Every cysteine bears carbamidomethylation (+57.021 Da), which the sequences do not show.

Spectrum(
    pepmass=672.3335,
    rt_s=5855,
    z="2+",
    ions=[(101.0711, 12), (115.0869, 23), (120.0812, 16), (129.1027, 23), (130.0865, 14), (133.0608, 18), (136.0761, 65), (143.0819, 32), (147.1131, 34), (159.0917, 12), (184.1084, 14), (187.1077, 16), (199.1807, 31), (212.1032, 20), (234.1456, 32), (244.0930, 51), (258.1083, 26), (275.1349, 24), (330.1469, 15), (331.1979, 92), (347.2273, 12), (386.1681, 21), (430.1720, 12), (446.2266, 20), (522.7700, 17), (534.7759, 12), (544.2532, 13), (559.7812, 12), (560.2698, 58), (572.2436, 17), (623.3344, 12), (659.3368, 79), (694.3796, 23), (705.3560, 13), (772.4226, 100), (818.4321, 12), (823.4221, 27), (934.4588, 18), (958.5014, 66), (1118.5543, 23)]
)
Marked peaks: 101.0711 (imm. Q), 115.0869 (a2), 129.1027 (y1-H2O), 130.0865 (y1-NH3), 143.0819 (b2), 147.1131 (y1), 159.0917 (imm. W), 234.1456 (y2), 244.0930 (internal DQ), 258.1083 (b3), 331.1979 (y3), 386.1681 (b4), 430.1720 (internal DQW), 446.2266 (y4), 534.7759 (y9-H2O^2), 544.2532 (a5), 560.2698 (y5), 572.2436 (b5), 659.3368 (y6), 772.4226 (y7), 958.5014 (y8)
Sequence: AADQWLVNDPSK
Reliability: near certain, 99%
Precursor mass error: +0.5 ppm; Source protein: Mucin-2 (MUC2, Q02817); Protein positions: 4757-4768; Organism: Homo sapiens; Order not fixed by the main ion series: none

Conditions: The biological material was derived from Homo sapiens. Sample conditions: material: colorectal tissue, microdissected cells (FFPE); clinical group: normal mucosa. Fragmentation technique: HCD.